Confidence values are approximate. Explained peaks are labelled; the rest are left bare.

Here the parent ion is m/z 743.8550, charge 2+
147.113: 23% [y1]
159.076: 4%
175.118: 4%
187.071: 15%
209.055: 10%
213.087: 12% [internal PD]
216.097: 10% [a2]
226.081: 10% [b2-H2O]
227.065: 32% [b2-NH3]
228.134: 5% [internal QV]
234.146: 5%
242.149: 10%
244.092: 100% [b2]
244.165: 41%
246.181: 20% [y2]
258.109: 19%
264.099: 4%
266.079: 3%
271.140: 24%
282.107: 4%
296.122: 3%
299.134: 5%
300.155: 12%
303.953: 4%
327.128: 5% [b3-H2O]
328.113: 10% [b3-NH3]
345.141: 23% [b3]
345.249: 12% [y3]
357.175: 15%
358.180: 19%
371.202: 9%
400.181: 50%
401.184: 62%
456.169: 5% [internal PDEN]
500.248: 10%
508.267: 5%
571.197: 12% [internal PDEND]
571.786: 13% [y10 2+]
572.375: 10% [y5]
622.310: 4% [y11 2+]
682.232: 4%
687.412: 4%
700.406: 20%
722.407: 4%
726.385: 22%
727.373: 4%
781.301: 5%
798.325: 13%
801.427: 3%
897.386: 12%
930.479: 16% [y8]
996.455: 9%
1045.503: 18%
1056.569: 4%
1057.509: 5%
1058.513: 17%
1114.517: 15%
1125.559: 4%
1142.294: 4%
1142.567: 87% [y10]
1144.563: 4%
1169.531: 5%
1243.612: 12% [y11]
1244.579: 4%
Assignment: DQTPDENDQVVVK (confidence 0.99)
Mods: none
Monoisotopic mass: 1485.6947 Da
Share of listed intensity explained: 45%
Bonds covered: 7 of 12
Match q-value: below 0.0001
Neutral mass: 1485.695 Da
Order not shown by the fragments: D1-Q2, P4-D5, E6-D8, Q9-V10

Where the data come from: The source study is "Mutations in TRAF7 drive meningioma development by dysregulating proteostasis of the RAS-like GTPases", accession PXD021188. Sample: Homo sapiens. Recorded for this sample: material: primary meningeal cells; extract: tryptic digest, total proteome. Proteins were digested with trypsin. Spectra from Q Exactive HF.